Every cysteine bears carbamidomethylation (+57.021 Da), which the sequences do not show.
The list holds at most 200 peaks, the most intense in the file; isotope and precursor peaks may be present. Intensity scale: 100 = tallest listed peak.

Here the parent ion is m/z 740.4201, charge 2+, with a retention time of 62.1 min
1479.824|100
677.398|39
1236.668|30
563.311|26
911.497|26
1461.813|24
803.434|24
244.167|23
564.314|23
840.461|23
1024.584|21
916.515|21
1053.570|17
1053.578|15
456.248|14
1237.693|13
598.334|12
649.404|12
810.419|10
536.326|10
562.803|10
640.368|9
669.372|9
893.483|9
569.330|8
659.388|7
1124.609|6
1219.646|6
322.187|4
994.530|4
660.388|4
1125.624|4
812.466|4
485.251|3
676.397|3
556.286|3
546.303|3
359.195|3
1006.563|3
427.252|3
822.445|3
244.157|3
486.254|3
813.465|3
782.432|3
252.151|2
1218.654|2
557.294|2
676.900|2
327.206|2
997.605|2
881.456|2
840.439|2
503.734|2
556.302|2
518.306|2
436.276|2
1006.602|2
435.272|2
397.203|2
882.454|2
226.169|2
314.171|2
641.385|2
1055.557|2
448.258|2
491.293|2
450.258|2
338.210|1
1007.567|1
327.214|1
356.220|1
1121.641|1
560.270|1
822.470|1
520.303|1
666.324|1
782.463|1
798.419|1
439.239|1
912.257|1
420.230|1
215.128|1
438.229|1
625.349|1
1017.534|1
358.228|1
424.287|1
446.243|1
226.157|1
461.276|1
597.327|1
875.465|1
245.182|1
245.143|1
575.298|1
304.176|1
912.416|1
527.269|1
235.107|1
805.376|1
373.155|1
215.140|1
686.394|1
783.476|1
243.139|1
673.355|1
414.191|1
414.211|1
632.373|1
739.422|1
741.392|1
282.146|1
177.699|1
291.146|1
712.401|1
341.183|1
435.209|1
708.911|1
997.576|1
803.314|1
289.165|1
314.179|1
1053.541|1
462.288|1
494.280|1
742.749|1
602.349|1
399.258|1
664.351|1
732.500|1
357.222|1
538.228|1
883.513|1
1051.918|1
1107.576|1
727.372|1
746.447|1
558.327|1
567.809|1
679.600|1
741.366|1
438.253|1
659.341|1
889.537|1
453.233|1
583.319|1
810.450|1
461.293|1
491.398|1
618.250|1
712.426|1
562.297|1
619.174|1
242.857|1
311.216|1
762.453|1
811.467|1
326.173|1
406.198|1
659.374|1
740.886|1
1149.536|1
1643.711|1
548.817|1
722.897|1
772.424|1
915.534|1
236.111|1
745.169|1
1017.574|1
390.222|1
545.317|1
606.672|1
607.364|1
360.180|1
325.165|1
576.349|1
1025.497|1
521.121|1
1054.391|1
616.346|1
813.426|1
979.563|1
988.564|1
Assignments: y2 +PK (244.167); y3 +D (359.195); y4 +P (456.248); y5 +L (569.330); y6 +A (640.368); y7 +Y (803.434); y8 +L (916.515); y9 +H (1053.570); y10 +A (1124.609); y10^2 (562.803); y11 +L (1237.693); b2 +EL (243.139); b3 +L (356.220); b4 +A (427.252); b6 +HL (677.398); b7 +Y (840.461); b8 +A (911.497); b9 +L (1024.584); b10 +P (1121.641); b11 +D (1236.668); y2-H2O (226.157); y3-H2O (341.183); y4-H2O (438.229); y10-NH3 (1107.576); b3-H2O (338.210); b5-H2O (546.303); b6-H2O (659.388); b7-H2O (822.445); b8-H2O (893.483); b9-H2O (1006.563); b11-H2O (1218.654); a2 (215.140); a4 (399.258); a6 (649.404); a7 (812.466); parent (1479.824); int. YA (235.107); int. LAH (322.187); int. LPD (326.173); int. LLAH (435.272); int. LYAL (461.276); int. AHLY (485.251); b6-H2O iso1 (660.388); a7 iso1 (813.465); b9-H2O iso1 (1007.567)
Assignment: ELLAHLYALPDPK
Probability correct: 99%
Modified residues: none
Precursor error: +8.3 ppm
Share of listed intensity explained: 61%
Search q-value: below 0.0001
Precursor neutral mass: 1478.826 Da

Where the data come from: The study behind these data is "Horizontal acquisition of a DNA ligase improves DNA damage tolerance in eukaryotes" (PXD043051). Organism(s): Adineta vaga. Experimental condition: material: whole animal soluble protein extract. The sample was digested using trypsin. Run on timsTOF Pro.